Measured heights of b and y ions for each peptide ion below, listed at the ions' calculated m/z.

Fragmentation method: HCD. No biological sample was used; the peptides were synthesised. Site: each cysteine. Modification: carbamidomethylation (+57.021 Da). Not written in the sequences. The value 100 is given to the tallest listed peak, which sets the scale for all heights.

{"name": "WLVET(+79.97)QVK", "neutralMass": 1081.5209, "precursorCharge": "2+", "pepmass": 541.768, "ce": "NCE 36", "moz": [147.113, 246.181, 300.171, 374.240, 684.296, 783.365, 896.449], "RelativeIntensity": [100.0, 56.0, 79.0, 52.0, 21.0, 94.0, 45.0], "ann": ["y1", "y2", "b2", "y3", "y5", "y6", "y7"]}

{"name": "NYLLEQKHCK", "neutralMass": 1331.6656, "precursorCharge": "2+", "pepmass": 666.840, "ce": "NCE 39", "moz": [147.113, 278.114, 307.143, 391.198, 444.202, 471.745, 528.287, 572.297, 609.819, 700.356, 829.398, 942.483, 1055.567], "RelativeIntensity": [12.0, 80.0, 53.0, 71.0, 100.0, 9.0, 10.0, 22.0, 5.0, 18.0, 43.0, 64.0, 35.0], "ann": ["y1", "b2", "y2", "b3", "y3", "y7++", "y8++", "y4", "y9++", "y5", "y6", "y7", "y8"]}

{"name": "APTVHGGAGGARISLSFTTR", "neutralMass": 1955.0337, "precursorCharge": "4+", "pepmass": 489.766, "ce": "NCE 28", "moz": [169.097, 175.119, 276.167, 310.661, 377.214, 524.283, 529.950, 562.973, 563.294, 596.655, 604.841, 611.315, 620.315, 629.006, 633.352, 668.870, 673.370, 697.381, 716.886, 725.892, 794.421, 843.955, 894.479], "RelativeIntensity": [9.4, 5.7, 1.9, 7.6, 18.9, 15.1, 96.2, 18.9, 13.2, 81.2, 7.6, 11.3, 5.7, 100.0, 39.6, 13.2, 5.7, 24.5, 5.7, 71.7, 39.6, 5.7, 1.9], "ann": ["b2", "y1", "y2", "b7++", "y3", "y4", "y16+++", "y17+++", "b6", "y18+++", "y11++", "y5", "b7", "y19+++", "y12++", "y13++", "b15++", "y14++", "b16++", "y15++", "y16++", "y17++", "y18++"]}

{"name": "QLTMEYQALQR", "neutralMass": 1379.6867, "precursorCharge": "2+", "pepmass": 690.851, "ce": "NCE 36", "moz": [175.119, 242.150, 303.178, 343.198, 416.262, 487.299, 615.357, 778.421, 907.463, 1038.504, 1139.551, 1252.635], "RelativeIntensity": [31.0, 26.0, 14.0, 12.0, 16.0, 34.0, 38.0, 89.0, 72.0, 54.0, 100.0, 8.0], "ann": ["y1", "b2", "y2", "b3", "y3", "y4", "y5", "y6", "y7", "y8", "y9", "y10"]}